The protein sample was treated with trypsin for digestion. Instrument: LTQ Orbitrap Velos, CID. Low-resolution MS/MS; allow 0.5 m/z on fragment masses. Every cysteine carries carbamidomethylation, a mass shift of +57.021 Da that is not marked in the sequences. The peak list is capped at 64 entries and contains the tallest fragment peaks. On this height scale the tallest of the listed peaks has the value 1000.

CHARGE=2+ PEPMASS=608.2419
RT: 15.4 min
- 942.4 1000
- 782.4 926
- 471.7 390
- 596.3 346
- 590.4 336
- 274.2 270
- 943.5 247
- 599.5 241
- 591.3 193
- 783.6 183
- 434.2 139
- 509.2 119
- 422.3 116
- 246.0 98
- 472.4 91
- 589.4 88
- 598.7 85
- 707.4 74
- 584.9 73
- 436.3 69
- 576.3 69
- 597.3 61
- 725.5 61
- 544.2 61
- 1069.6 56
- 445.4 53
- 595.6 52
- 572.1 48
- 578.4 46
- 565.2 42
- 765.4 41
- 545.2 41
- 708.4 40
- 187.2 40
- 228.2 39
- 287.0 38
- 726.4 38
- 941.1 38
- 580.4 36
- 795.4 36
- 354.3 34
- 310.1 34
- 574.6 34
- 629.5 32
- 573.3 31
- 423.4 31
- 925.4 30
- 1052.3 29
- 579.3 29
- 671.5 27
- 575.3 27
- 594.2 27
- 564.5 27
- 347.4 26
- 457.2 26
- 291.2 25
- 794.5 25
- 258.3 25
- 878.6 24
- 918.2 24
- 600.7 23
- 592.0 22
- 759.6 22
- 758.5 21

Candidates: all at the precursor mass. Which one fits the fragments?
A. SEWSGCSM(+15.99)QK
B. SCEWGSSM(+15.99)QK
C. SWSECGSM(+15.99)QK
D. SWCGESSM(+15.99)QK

Final answer: D, SWCGESSM(+15.99)QK. For the b and y ions, the match counts are 8 for A, 8 for B, 11 for C and 14 for D.

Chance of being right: 99%
Fragment assignments: b2+ (274.2) | y3+ (422.3) | y3+ isotope (423.4) | b3+ (434.2) | y8++ (471.7) | y4+ (509.2) | y5-H2O+ (578.4) | y5+ (596.3) | y5+ isotope (597.3) | parent-H2O++ (599.5) | y7-NH3+ (765.4) | y7+ (782.4) | y7+ isotope (783.6) | y8-NH3+ (925.4) | y8+ (942.4) | y8+ isotope (943.5) | b9-NH3+ (1052.3) | b9+ (1069.6)